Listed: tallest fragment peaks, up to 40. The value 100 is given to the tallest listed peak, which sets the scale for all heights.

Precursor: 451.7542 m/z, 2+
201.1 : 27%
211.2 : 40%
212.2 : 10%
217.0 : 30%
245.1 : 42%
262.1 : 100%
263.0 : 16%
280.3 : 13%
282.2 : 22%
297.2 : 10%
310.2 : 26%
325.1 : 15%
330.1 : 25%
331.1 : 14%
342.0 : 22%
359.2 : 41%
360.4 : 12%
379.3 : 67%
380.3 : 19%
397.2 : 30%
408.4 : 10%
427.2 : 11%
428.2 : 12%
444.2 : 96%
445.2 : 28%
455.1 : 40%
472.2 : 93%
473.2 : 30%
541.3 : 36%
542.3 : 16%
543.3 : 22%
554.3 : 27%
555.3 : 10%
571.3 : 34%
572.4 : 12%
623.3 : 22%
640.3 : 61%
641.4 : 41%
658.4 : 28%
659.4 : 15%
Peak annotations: 245.1 -> y2 +LL | 262.1 -> b2 +M(+15.99)N | 359.2 -> b3 +P | 472.2 -> b4 +L | 571.3 -> b5 +V | 658.4 -> b6 +S | 342.0 -> b3-NH3 | 554.3 -> b5-NH3 | 640.3 -> b6-H2O | 543.3 -> a5 | 473.2 -> b4 M+1 | 555.3 -> b5-NH3 M+1 | 572.4 -> b5 M+1 | 659.4 -> b6 M+1
Interpretation: M(+15.99)NPLVSLL
Conf.: high
Molecular formula: C40H71N9O12S
Error: -0.5 ppm
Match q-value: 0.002

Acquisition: Species: Arabidopsis thaliana. Sample details: genotype: DCS6 overexpression (YFP tag); treatment: immunoprecipitation bait DCS6 (YFP tag). Proteins were subjected to digestion with trypsin. Setup: Orbitrap Fusion, HCD. The fragment scans are low resolution (about ±0.5 m/z).